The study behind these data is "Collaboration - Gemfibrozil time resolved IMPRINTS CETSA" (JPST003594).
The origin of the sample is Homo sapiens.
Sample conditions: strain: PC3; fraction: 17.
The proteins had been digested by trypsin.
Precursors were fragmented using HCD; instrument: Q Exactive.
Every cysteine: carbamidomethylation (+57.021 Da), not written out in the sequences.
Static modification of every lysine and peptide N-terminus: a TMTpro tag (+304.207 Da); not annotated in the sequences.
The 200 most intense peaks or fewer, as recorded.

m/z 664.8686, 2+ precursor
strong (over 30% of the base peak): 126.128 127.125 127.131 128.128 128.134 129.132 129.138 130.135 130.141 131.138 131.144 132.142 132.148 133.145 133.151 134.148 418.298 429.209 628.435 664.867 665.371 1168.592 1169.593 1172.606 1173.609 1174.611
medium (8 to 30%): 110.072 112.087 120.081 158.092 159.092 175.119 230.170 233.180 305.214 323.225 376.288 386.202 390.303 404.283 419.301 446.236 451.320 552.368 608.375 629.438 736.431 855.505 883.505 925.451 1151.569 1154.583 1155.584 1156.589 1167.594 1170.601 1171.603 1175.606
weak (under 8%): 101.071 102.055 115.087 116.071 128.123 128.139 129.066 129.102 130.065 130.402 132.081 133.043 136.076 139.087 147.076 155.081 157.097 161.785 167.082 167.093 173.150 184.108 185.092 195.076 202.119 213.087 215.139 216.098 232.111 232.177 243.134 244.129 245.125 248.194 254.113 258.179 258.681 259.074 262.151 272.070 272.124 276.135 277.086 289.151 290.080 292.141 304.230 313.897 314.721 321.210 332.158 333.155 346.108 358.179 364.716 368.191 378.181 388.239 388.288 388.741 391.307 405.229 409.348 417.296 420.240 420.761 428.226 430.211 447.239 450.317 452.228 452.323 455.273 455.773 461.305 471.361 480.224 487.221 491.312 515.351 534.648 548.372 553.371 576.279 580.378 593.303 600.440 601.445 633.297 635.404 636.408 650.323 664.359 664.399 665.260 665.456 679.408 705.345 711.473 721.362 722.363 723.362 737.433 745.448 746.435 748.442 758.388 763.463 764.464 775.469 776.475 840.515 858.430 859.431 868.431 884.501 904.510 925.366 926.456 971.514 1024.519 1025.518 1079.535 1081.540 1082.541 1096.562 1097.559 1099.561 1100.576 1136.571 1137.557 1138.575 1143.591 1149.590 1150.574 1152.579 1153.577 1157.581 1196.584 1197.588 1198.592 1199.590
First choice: VGFAGFPSSR
Certainty: 99%
Elemental formula: C55[13C]7H94N14[15N]2O16
Calculated mass: 1327.7209 Da
Precursor error: +1.3 ppm
Protein's organism: Homo sapiens
Neutral mass: 1327.723 Da
Stretches of unproven order: P7-S8
Explained peaks:
| m/z | ion |
|---|---|
| 175.119 | y1 +R |
| 262.151 | y2 +S |
| 446.236 | y4 +PS |
| 593.303 | y5 +F |
| 650.323 | y6 +G |
| 721.362 | y7 +A |
| 868.431 | y8 +F |
| 925.451 | y9 +G |
| 404.283 | b1 +V |
| 461.305 | b2 +G |
| 608.375 | b3 +F |
| 679.408 | b4 +A |
| 736.431 | b5 +G |
| 883.505 | b6 +F |
| 158.092 | y1-NH3 |
| 245.125 | y2-NH3 |
| 332.158 | y3-NH3 |
| 428.226 | y4-H2O |
| 429.209 | y4-NH3 |
| 576.279 | y5-NH3 |
| 633.297 | y6-NH3 |
| 376.288 | a1 |
| 580.378 | a3 |
| 855.505 | a6 |
| 664.867 | precursor++ |
| 254.113 | internal-PSS-H2O |
| 272.124 | internal-PSS |
| 276.135 | internal-GFA |
| 333.155 | internal-GFAG |
| 112.087 | immonium R-NH3 |
| 120.081 | immonium F |
| 305.214 | intact tag |
| 126.128 | reporter |
| 127.125 | reporter |
| 127.131 | reporter |
| 128.123 | reporter |
| 128.128 | reporter |
| 128.134 | reporter |
| 128.139 | reporter |
| 129.132 | reporter |
| 129.138 | reporter |
| 130.135 | reporter |
| 130.141 | reporter |
| 131.138 | reporter |
| 131.144 | reporter |
| 132.142 | reporter |
| 132.148 | reporter |
| 133.145 | reporter |
| 133.151 | reporter |
| 134.148 | reporter |
| 430.211 | y4-NH3 isotope |
| 447.239 | y4 isotope |
| 665.371 | precursor++ isotope |
| 722.363 | y7 isotope |
| 723.362 | y7 2nd isotope |
| 737.433 | b5 isotope |
| 884.501 | b6 isotope |
| 926.456 | y9 isotope |